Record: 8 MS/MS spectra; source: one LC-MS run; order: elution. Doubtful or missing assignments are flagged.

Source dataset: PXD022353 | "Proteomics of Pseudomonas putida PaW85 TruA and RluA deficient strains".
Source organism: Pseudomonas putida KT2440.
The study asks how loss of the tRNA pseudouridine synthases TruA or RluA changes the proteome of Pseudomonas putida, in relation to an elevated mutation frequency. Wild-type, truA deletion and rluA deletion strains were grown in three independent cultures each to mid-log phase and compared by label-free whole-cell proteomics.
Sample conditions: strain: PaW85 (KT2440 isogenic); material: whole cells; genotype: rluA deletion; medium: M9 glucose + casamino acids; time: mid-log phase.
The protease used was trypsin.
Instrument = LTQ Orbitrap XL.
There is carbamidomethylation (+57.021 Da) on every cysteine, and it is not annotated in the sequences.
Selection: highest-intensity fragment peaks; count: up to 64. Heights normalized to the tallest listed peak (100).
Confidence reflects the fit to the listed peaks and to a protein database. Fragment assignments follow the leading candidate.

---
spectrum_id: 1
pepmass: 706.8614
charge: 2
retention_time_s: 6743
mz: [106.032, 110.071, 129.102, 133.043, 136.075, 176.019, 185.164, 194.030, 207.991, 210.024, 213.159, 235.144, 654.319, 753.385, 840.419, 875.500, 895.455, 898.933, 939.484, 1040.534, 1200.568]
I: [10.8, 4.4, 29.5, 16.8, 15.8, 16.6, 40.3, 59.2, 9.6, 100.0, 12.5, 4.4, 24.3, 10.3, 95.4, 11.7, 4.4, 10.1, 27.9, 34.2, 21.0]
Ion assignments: 654.319 (y6), 753.385 (y7), 840.419 (y8), 939.484 (y9), 1040.534 (y10), 1200.568 (y11), 213.159 (b2), 185.164 (a2), 133.043 (C(cam) immonium)
Match: VICTVSVEN[Ammonia-loss]GVPR
Probability: 0.70
Neutral mass: 1411.708 Da

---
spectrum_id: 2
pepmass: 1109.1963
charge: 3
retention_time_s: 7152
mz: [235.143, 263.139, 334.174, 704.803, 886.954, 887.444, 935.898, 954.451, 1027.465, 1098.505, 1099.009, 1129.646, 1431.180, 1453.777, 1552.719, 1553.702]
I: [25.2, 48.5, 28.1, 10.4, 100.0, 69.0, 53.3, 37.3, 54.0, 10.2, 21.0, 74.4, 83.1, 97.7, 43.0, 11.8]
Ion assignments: 1453.777 (y13), 1431.180 (y25^2+), 263.139 (b2), 334.174 (b3), 935.898 (b16^2+), 235.143 (a2)
Match: VYAEPGFNDHRENPEDPVEVQYAQVHGVK as its M+2 isotope
Probability: 0.60
Neutral mass: 3324.567 Da (M+2 peak)

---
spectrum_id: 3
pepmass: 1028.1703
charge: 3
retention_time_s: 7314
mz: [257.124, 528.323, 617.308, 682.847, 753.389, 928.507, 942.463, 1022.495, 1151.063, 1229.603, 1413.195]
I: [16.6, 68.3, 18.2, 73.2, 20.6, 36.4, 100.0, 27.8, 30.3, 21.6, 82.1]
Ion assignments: 528.323 (y4), 928.507 (y8), 1151.063 (y20^2+), 1413.195 (y26^2+), 942.463 (y26^3+), 257.124 (b3)
Match: AGQPAAEGVHWSSKGEGEFEVATIDKPQR as its M+1 isotope
Probability: 0.40
Could also be: AGQPAAEGVHWSSKGEGEFEVATVEKPQR as its M+1 isotope, 0.20
Neutral mass: 3081.489 Da (M+1 peak)

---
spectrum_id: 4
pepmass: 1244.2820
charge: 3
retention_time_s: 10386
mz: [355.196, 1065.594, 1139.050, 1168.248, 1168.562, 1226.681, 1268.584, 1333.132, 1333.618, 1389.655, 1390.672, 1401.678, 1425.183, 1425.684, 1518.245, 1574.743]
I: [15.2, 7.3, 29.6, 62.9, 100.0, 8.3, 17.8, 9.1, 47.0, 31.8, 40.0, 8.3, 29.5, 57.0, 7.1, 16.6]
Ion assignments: 1139.050 (y20^2+), 1268.584 (y23^2+), 1333.132 (y24^2+), 1389.655 (y25^2+), 1425.183 (y26^2+), 1574.743 (y29^2+), 1065.594 (b10), 355.196 (internal PEK), 1425.684 (y26^2+ 13C)
Match: LNPEKDALAIEGSDSPYVNILVARPDNKDSDDMK as its M+1 isotope
Probability: 0.60
Neutral mass: 3729.824 Da (M+1 peak)

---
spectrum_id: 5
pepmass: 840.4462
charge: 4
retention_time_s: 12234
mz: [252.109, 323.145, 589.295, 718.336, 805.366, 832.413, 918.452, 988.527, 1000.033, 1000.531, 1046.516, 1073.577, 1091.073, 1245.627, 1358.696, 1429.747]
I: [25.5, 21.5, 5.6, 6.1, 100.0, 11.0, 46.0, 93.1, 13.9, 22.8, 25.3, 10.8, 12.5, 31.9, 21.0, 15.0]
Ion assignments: 589.295 (y5), 718.336 (y6), 805.366 (y7), 918.452 (y8), 1046.516 (y9), 1000.033 (b22^2+), 1429.747 (y28-NH3^2+), 1000.531 (b22^2+ 13C)
Match: AGVSAPIVGASKPAHLDDALGALSLQLSEDEVAR as its M+1 isotope
Probability: 0.60
Neutral mass: 3357.756 Da (M+1 peak)

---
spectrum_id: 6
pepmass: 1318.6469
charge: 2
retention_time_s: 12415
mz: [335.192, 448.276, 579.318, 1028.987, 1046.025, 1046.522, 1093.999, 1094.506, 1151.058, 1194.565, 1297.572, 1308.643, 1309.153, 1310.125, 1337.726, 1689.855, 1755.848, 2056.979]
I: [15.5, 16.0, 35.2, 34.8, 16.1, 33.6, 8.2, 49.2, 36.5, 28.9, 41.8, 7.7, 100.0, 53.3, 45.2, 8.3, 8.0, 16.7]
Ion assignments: 335.192 (y3), 448.276 (y4), 579.318 (y5), 1689.855 (y14), 1046.522 (y17^2+), 1297.572 (b11), 2056.979 (b17), 1028.987 (b17^2+), 1094.506 (b18^2+), 1151.058 (b19^2+), 1194.565 (b20^2+)
Match: VTVEDCLEHVDN[Deamidated]RFELVMLSTK as its M+1 isotope
Probability: 0.75
Could also be: VTVEDCLEHVDNRFELVMLSTK as its M+2 isotope, 0.15
Taxon: Pseudomonas putida
Neutral mass: 2635.279 Da (M+1 peak)

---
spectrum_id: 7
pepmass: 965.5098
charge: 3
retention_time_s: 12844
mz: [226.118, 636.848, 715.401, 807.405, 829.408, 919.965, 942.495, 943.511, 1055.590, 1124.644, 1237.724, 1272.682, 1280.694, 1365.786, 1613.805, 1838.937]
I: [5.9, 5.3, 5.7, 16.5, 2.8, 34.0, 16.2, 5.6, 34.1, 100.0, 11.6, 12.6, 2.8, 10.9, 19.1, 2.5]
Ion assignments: 1272.682 (y11), 636.848 (y11^2+), 1613.805 (y14), 807.405 (y14^2+), 1838.937 (y17), 919.965 (y17^2+), 829.408 (b8), 942.495 (b9), 1055.590 (b10), 1280.694 (b13), 226.118 (internal PGA)
Match: AGSDKLAWLLPGAPDEPLAEMEVDKLK as its M+1 isotope
Probability: 0.60
Neutral mass: 2893.508 Da (M+1 peak)

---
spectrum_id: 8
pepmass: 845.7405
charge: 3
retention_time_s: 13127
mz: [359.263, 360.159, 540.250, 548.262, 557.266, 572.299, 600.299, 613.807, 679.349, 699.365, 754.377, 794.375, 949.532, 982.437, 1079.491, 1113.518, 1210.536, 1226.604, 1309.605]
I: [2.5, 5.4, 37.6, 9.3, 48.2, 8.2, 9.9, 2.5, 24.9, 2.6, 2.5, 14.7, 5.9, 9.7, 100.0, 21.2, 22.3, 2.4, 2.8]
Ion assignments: 679.349 (y6), 794.375 (y7), 982.437 (y9), 1079.491 (y10), 540.250 (y10^2+), 1210.536 (y11), 1309.605 (y12), 754.377 (b7), 1113.518 (b10), 557.266 (b10^2+), 1226.604 (b11), 613.807 (b11^2+), 548.262 (b10-H2O^2+), 360.159 (internal LMD)
Match: QDKPDAVLMDIVMPGMN[Deamidated]GFQATR
Probability: 0.90
Modifications: deamidation on N17
Precursor error: +1.2 ppm
Taxon: Pseudomonas putida
Neutral mass: 2534.200 Da